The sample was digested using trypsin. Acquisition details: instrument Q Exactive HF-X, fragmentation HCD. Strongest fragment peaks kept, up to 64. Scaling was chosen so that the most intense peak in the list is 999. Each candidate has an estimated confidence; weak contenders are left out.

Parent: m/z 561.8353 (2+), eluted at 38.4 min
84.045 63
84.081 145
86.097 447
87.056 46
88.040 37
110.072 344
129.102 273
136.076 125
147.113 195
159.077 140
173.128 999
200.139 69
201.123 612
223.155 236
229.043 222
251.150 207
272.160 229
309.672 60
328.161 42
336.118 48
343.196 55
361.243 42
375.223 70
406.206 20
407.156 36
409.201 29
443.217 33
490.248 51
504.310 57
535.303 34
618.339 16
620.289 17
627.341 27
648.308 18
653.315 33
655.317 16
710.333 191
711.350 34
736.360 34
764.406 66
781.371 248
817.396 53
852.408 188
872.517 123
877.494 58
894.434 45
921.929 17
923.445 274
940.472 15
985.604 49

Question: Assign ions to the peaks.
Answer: y1 at 147.113, y8 at 872.517, y9 at 985.604, b2 at 251.150, b5 at 535.303, b7 at 764.406, b8 at 877.494, y1-H2O at 129.102, b6-H2O at 618.339, b6-H2O++ at 309.672, a2 at 223.155, imm Q-NH3 at 84.045, imm K-NH3 at 84.081, imm L/I at 86.097, imm N at 87.056, imm H at 110.072

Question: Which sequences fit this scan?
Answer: HLANVTQLVK
Conf.: secure, 99%
Next best: none found
Another precursor seems to contribute: SLAAAGYDVEK [z=2] - b2 at 201.123, b3 at 272.160, b4 at 343.196, y3 at 375.223, y4 at 490.248, y5 at 653.315, y6 at 710.333, y7 at 781.371, y8 at 852.408, y9 at 923.445